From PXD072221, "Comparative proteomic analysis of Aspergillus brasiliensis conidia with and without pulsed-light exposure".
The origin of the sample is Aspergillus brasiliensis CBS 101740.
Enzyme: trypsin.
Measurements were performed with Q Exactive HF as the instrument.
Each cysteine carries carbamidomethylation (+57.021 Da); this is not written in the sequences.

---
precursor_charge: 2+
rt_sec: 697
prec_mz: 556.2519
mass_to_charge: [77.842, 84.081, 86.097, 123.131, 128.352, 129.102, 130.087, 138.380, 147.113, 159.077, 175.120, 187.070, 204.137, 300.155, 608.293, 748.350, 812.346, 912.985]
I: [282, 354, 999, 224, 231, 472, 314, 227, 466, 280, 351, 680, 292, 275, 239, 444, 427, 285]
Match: DALGM(+15.99)STSEGK
How sure: near certain, 99%
Alternative assignments: -
Modified residues: oxidation on M5
Monoisotopic mass: 1110.4863 Da
Precursor mass error: +2.6 ppm
Intensity explained: 77%
Bond coverage: 5 of 10
Protein match: Leukotriene A(4) hydrolase (ASPBRDRAFT_200201, A0A1L9U763)
Residues: 226-236
Organism: Aspergillus brasiliensis
Observed mass: 1110.489 Da
Identified fragments: {"Imm-K-NH3": 84.081, "Imm-L/I": 86.097, "y1-H2O": 129.102, "y1-NH3": 130.087, "y1": 147.113, "a2": 159.077, "b2": 187.070, "y2": 204.137, "b3": 300.155, "y6": 608.293, "y8-CH4SO": 748.350, "y8": 812.346}